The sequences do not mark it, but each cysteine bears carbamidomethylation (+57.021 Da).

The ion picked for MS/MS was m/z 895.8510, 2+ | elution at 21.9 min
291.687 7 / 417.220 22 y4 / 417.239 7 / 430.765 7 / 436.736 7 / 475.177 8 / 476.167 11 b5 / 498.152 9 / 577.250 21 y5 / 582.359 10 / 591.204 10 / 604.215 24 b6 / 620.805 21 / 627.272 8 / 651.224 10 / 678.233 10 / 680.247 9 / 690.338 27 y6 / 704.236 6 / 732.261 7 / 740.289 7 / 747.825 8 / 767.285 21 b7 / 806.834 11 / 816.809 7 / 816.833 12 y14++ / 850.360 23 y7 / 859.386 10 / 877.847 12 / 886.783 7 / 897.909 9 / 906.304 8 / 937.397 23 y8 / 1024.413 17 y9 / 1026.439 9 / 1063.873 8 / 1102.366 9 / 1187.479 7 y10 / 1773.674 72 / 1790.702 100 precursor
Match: ASSDDQYSSCLCANGR - very high, 99%
PTMs: only the fixed ones | Bond coverage: 9 of 15 | Measured neutral mass: 1789.687 Da | Order not fixed by the main ion series: A1-S2, S3-D5, A13-R16

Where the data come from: Sample conditions: extract: PBS wash with protease inhibitors. Enzyme used for proteolysis: trypsin. Tandem mass spectra were obtained on timsTOF Pro.